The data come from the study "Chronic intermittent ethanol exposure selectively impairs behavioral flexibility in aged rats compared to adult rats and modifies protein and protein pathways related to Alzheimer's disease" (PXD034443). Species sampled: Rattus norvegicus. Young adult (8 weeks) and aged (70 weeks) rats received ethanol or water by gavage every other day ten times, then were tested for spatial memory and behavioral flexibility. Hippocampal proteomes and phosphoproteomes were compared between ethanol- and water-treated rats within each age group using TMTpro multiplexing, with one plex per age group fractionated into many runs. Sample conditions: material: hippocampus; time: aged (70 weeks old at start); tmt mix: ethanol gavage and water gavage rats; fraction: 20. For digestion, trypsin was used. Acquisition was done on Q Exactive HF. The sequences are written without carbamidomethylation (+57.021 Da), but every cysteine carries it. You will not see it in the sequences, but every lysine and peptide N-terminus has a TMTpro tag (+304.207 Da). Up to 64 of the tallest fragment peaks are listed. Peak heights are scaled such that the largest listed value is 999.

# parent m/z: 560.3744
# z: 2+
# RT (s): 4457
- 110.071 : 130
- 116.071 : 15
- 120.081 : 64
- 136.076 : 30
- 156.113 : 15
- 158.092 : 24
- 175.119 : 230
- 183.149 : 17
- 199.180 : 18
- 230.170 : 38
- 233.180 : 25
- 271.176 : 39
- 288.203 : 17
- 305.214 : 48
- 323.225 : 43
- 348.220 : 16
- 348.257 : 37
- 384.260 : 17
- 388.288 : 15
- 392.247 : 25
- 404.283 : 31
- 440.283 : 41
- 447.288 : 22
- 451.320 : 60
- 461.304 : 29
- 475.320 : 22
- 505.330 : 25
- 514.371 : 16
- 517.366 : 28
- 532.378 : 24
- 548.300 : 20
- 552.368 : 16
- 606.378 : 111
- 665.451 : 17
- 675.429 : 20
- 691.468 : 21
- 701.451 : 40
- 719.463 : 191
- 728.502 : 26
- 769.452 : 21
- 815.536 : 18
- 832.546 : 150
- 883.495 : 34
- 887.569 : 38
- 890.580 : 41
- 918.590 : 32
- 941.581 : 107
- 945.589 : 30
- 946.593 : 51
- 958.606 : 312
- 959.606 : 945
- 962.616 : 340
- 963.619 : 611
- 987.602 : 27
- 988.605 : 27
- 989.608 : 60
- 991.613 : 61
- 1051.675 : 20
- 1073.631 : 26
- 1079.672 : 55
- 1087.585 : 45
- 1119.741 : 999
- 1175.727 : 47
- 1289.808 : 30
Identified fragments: 175.119 y1; 288.203 y2; 514.371 y4; 728.502 y6; 392.247 b1; 505.330 b2; 606.378 b3; 719.463 b4; 832.546 b5; 158.092 y1-NH3; 271.176 y2-NH3; 384.260 y3-NH3; 701.451 b4-H2O; 691.468 a4; 1119.741 precursor; 305.214 whole tag
Match: SLTLLIR
P(correct): 85%
Competing matches: SITLILR (prob. 15%)
The sequence fits with Ile and with Leu.
Modified residues: only the fixed ones
Matched intensity: 34%
Bond coverage: 6 of 6
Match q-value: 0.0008
Neutral mass: 1118.734 Da
Order taken from the database: none